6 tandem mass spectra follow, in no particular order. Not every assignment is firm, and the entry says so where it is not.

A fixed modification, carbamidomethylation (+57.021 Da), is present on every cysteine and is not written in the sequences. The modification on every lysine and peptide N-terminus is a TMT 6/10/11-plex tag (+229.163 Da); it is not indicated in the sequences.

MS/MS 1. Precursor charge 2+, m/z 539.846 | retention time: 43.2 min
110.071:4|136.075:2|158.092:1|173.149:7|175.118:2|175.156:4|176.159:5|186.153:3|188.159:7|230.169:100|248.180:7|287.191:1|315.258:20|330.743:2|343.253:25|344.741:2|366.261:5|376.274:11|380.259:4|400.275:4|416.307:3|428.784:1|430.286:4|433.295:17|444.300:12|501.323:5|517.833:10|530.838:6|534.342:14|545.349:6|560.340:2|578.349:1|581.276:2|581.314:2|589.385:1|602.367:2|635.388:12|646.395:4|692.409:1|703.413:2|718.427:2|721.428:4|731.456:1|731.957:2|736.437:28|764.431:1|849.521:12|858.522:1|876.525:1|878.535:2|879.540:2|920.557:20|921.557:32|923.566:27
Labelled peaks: no ion series assigned
Proposed sequence: none found

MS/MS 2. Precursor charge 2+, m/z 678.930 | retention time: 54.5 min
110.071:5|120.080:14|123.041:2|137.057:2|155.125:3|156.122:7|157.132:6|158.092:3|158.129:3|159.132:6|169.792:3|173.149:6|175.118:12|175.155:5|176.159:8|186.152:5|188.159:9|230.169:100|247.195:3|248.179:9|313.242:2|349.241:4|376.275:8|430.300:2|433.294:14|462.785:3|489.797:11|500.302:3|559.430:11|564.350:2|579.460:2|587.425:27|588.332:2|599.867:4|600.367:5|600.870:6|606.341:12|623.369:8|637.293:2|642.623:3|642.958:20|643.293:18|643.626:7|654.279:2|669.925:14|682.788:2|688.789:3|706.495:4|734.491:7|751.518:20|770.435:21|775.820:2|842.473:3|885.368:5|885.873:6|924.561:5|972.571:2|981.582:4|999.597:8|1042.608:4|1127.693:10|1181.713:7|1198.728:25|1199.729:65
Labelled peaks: no ion series assigned
Proposed sequence: none found

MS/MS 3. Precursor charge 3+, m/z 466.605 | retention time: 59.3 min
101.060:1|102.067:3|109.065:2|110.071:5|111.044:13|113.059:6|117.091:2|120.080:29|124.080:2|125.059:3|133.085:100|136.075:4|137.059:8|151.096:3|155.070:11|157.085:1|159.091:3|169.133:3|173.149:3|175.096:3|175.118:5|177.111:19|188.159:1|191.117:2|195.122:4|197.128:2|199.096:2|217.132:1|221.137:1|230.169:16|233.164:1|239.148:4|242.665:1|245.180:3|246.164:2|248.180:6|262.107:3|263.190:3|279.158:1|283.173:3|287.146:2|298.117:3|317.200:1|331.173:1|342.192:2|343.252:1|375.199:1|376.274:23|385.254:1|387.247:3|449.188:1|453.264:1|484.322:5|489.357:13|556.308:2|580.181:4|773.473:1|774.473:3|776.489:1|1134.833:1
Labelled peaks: no ion series assigned
Proposed sequence: no confident match

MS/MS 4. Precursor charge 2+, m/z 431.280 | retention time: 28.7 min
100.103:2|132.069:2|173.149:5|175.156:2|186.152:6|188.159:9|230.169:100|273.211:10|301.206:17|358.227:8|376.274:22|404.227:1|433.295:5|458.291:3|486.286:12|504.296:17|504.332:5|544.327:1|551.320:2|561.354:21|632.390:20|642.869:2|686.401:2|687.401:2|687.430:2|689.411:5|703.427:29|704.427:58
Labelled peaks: no ion series assigned
Proposed sequence: unassigned

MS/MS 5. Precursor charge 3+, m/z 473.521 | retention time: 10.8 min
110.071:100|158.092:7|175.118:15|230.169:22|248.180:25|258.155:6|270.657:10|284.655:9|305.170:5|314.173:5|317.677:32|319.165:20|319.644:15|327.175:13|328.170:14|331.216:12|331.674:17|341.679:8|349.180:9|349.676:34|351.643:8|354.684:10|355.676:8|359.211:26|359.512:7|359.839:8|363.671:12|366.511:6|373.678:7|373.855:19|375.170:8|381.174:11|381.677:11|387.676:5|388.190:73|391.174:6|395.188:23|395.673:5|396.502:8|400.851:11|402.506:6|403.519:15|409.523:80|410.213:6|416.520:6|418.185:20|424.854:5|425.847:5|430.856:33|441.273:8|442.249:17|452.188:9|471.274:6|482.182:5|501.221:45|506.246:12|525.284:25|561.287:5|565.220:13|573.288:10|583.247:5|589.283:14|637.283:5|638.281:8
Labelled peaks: no ion series assigned
Proposed sequence: unknown

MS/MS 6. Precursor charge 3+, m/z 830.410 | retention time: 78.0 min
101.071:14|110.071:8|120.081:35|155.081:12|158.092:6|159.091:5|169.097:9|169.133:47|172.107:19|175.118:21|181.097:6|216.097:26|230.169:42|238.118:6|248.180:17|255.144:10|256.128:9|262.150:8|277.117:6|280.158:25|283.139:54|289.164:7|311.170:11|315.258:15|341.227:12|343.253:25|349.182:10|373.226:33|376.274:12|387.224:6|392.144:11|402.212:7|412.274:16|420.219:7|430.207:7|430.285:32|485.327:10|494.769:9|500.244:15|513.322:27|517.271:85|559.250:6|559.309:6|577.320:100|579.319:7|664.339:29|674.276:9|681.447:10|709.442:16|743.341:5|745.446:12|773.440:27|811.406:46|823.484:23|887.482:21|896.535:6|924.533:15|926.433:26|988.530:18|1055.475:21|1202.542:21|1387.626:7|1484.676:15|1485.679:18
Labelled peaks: no ion series assigned
Proposed sequence: no confident match

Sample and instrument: The sample analysed here came from Mus musculus. Sample conditions: material: CD4+ T cell blasts; extract: streptavidin affinity purification; mixed: p110δ-AviTag vs control pull-down, unstimulated vs TCR-stimulated. The protein sample was treated with trypsin for digestion. Data were collected with HCD fragmentation on Q Exactive Plus.